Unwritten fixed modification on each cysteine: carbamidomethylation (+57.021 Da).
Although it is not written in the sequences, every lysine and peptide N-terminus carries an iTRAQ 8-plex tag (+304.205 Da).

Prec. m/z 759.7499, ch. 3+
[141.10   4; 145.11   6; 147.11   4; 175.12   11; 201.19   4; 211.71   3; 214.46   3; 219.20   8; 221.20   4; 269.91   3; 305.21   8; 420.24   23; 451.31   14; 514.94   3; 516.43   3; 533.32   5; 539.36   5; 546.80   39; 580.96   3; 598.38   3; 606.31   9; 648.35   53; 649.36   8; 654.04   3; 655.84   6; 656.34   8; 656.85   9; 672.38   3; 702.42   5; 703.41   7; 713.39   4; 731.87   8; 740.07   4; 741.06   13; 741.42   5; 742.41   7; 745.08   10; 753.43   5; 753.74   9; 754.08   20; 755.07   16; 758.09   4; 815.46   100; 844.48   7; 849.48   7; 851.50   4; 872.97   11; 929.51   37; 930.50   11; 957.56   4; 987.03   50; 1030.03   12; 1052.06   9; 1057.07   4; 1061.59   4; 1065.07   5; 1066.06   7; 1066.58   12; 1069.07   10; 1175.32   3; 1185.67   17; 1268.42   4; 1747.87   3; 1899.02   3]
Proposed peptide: DIDPVLLDTYRQNLAAR (confident)
Precursor error: -6.7 ppm
Matched intensity: 50%
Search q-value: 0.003
Protein: Methyltransferase domain-containing protein (PTTT1_LOCUS41495, A0A8J9SFU0)
Location: 279-295
Species: Phaeodactylum tricornutum
Observed mass: 2276.228 Da
Residues the ladder does not order: P4-V5, L7-D8, T9-R11, Q12-A16
Labelled peaks: {"175.12": "y1", "420.24": "b1", "533.32": "b2", "546.80": "y9^2", "648.35": "b3", "672.38": "y6", "753.74": "p-H2O^3", "754.08": "p-NH3^3", "815.46": "y14^2", "844.48": "b5", "872.97": "y15^2", "929.51": "y16^2", "957.56": "b6", "1052.06": "b16^2", "1185.67": "b8"}

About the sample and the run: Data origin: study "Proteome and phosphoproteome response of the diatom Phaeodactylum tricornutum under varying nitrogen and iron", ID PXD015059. Source organism: Phaeodactylum tricornutum. Proteins were digested with trypsin. Recorded on LTQ Orbitrap Velos.